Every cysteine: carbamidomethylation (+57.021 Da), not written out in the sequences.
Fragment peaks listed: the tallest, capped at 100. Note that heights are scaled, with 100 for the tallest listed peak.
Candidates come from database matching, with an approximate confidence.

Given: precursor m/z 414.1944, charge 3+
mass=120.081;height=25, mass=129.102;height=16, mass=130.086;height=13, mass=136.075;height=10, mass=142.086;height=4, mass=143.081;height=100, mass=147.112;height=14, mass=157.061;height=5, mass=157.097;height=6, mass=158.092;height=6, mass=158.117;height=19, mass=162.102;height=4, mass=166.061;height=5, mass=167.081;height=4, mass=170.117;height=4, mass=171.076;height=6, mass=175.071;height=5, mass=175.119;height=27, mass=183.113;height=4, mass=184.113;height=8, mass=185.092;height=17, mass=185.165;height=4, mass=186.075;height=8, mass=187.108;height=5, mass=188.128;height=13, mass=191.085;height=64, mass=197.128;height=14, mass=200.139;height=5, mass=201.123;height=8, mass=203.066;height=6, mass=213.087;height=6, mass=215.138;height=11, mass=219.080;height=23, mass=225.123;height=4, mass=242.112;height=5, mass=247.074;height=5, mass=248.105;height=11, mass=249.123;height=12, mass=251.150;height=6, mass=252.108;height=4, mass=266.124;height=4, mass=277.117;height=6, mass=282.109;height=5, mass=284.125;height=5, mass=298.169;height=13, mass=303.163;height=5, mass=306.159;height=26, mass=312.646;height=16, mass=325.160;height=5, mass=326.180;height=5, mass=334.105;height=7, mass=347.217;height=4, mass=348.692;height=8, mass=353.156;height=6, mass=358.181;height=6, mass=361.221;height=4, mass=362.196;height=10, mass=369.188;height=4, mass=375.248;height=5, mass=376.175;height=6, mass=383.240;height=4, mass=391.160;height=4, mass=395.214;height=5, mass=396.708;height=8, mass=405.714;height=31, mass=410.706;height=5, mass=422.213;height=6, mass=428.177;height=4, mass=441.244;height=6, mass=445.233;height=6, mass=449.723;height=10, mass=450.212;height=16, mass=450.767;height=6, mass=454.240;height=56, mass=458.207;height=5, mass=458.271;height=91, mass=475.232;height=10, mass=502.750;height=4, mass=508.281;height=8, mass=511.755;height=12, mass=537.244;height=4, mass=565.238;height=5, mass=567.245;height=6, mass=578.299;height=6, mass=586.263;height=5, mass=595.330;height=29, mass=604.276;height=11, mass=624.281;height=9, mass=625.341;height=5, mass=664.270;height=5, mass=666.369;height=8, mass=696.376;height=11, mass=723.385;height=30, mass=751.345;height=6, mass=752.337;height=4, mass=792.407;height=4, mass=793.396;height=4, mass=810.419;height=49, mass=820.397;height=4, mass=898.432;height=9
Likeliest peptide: SMDPSGAHPSVR, probability 0.99
Mods: none | Monoisotopic mass: 1239.5666 Da | Intensity explained: 49% | Cleavages seen: 9 of 11 | Precursor neutral mass: 1239.561 Da | Residues the ladder does not order: S1-M2, S10-V11
Assigned peaks:
175.119: y1
361.221: y3
458.271: y4
595.330: y5
298.169: y5^2
666.369: y6
723.385: y7
362.196: y7^2
810.419: y8
405.714: y8^2
454.240: y9^2
303.163: y9^3
511.755: y10^2
219.080: b2
334.105: b3
158.092: y1-17
441.244: y4-17
578.299: y5-17
792.407: y8-18
793.396: y8-17
396.708: y8-18^2
445.233: y9-18^2
502.750: y10-18^2
191.085: a2
157.097: internal-PS-28
167.081: internal-PS-18
185.092: internal-PS
187.108: internal-SV
213.087: internal-DP
242.112: internal-PSG
247.074: internal-MD
266.124: internal-GAH
353.156: internal-SGAH
450.212: internal-PSGAH

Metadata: The sample comes from Homo sapiens. Sample conditions: run type: fraction series; strain: HEK293; material: cells; dose: 250 µg peptide; fraction: 06. Fragmented using HCD.